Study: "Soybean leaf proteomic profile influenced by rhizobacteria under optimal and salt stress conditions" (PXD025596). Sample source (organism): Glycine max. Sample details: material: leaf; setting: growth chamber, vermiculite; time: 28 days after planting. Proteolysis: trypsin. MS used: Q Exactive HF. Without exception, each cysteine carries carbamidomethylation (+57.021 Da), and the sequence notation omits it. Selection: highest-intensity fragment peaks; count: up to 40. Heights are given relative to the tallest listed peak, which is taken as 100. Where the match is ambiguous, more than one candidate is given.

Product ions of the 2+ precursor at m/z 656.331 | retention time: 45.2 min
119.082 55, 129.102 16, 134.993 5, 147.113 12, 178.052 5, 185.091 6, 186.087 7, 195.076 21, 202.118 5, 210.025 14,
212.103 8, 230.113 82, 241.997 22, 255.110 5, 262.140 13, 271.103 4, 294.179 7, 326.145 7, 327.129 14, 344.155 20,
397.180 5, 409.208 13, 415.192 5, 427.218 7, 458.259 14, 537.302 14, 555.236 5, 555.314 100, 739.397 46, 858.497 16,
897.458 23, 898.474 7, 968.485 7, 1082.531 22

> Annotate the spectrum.
147.113 [y1 +K], 262.140 [y2 +D], 458.259 [y4 +PV], 555.314 [y5 +P], 739.397 [y7 +PS], 897.458 [y9 +SA], 230.113 [b2 +TQ], 344.155 [b3 +N], 415.192 [b4 +A], 129.102 [y1-H2O], 537.302 [y5-H2O], 212.103 [b2-H2O], 326.145 [b3-H2O], 327.129 [b3-NH3], 397.180 [b4-H2O], 202.118 [a2], 185.091 [int PS], 186.087 [int NA], 294.179 [int PPV], 409.208 [int PPVD]

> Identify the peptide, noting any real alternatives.
* TQNASAPSPPVDK - confident, 99%

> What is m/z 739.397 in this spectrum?
The peak at m/z 739.397 is assigned to y7, which represents the last 7 residues (PSPPVDK), charge 1+.

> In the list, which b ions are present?
b2, b3 and b4.